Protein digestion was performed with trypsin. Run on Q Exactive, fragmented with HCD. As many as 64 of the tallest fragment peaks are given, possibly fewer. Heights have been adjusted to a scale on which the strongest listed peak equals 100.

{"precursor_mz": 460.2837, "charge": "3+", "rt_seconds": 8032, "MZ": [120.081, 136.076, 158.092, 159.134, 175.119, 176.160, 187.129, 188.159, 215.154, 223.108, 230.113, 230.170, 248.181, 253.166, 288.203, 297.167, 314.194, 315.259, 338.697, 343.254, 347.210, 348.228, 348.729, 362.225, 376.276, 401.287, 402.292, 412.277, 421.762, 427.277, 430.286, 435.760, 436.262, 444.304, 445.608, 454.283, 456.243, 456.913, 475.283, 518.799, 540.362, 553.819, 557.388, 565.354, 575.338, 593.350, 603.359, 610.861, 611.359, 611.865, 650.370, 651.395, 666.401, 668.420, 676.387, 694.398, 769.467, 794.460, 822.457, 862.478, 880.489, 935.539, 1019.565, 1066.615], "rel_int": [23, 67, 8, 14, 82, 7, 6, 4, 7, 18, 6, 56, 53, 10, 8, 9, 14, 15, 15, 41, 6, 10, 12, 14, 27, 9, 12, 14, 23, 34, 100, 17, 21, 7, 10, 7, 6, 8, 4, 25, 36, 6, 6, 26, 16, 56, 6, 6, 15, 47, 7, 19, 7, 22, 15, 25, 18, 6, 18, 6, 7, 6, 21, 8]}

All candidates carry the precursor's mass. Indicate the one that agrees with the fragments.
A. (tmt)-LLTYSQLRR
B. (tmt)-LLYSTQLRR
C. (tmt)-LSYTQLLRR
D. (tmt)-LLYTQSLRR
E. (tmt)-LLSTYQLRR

Option C.

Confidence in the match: 0.99
Explained peaks: 136.08 = Y immonium | 158.09 = y1-NH3 | 175.12 = y1 | 230.11 = internal TQ | 230.17 = intact tag | 314.19 = y2-NH3 | 315.26 = a1 | 343.25 = b1 | 402.29 = a2 | 412.28 = b2-H2O | 427.28 = y3-NH3 | 430.29 = b2 | 444.30 = y3 | 454.28 = precursor-H2O^3 | 475.28 = y7^2 | 518.80 = y8^2 | 540.36 = y4-NH3 | 557.39 = y4 | 565.35 = a3 | 575.34 = b3-H2O | 593.35 = b3 | 666.40 = a4 | 668.42 = y5-NH3 | 676.39 = b4-H2O | 694.40 = b4 | 769.47 = y6-NH3 | 794.46 = a5 | 822.46 = b5 | 935.54 = b6 | 1019.57 = y8-NH3